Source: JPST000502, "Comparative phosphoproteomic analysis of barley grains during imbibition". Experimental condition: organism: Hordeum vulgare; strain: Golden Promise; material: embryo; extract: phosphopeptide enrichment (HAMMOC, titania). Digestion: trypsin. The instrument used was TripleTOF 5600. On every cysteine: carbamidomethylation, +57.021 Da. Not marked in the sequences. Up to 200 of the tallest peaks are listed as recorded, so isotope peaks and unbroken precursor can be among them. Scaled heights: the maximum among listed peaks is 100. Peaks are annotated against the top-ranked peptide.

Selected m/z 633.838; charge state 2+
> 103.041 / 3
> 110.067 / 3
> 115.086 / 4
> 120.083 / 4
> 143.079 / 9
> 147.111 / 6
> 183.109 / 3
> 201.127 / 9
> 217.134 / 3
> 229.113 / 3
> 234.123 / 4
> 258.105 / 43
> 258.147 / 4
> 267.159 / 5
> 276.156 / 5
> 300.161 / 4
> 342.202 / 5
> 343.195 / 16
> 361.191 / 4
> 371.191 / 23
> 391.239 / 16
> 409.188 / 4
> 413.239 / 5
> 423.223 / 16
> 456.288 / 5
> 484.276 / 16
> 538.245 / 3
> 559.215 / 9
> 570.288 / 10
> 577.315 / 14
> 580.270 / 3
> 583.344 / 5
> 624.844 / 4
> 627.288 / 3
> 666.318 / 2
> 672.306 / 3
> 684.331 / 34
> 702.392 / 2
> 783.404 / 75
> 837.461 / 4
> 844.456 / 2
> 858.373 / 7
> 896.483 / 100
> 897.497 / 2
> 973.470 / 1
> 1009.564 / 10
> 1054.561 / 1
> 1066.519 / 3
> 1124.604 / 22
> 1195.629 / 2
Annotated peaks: 147.111 (y1 +K); 276.156 (y2 +E); 423.223 (y3 +F); 570.288 (y4 +F); 684.331 (y5 +N); 783.404 (y6 +V); 896.483 (y7 +L); 1009.564 (y8 +I); 1124.604 (y9 +D); 1195.629 (y10 +A); 143.079 (b2 +AA); 258.105 (b3 +D); 371.191 (b4 +I); 484.276 (b5 +L); 583.344 (b6 +V); 844.456 (b8 +NF); 258.147 (y2-H2O); 666.318 (y5-H2O); 115.086 (a2); 343.195 (a4); 624.844 (parent-H2O 2+); 342.202 (int DIL); 409.188 (int NFF); 413.239 (int ADIL); 120.083 (immonium F)
Putative peptide: AADILVNFFEK, 99%
Formula: C60H91N13O17; Theoretical neutral mass: 1265.6656 Da; Explained intensity: 79%; Backbone bonds with an ion: 10 of 10; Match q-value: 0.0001; Measured neutral mass: 1265.661 Da; Residues the ladder does not order: none